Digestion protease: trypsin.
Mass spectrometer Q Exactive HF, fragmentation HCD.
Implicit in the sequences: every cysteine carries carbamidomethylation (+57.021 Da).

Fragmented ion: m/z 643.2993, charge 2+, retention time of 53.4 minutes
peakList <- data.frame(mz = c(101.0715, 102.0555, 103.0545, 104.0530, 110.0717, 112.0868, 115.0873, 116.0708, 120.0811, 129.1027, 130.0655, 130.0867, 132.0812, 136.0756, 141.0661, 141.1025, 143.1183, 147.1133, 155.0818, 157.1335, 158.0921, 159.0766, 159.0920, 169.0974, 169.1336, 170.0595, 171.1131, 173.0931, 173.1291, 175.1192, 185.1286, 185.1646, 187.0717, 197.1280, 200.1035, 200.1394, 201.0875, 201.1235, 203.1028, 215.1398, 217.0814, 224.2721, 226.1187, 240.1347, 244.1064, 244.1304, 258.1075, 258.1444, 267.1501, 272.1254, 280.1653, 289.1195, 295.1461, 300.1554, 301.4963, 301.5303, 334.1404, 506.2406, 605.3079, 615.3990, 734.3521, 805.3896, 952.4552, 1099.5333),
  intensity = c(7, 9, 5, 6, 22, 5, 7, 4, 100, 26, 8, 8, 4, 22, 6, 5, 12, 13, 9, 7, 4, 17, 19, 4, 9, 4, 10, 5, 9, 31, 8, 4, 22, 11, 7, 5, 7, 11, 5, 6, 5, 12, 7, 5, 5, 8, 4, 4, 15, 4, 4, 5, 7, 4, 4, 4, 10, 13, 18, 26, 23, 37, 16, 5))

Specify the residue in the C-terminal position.
R = arginine.

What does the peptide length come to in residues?
It has 11 residues.

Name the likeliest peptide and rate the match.
GEFFAEVMAER - 0.99

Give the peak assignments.
imm(E) = 102.06 | imm(M) = 104.05 | imm(R-NH3) = 112.09 | imm(F) = 120.08 | y_1-NH3+ = 158.09 | a_2+ = 159.08 | int(AE-CO) = 173.09 | y_1+ = 175.12 | b_2+ = 187.07 | int(AE) = 201.09 | int(FF-CO) = 267.15 | int(FF) = 295.15 | int(AEV) = 300.16 | b_3+ = 334.14 | y_4+ = 506.24 | y_5+ = 605.31 | y_6+ = 734.35 | y_7+ = 805.39 | y_8+ = 952.46 | y_9+ = 1099.53

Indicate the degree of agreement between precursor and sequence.
m/z (calc) = 643.2977; error = +2.5 ppm.

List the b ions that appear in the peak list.
b2 and b3.

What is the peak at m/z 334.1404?
At m/z 334.1404: b_3+, corresponding to the first 3 residues (GEF), charge 1+.

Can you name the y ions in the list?
y1, y4, y5, y6, y7, y8 and y9.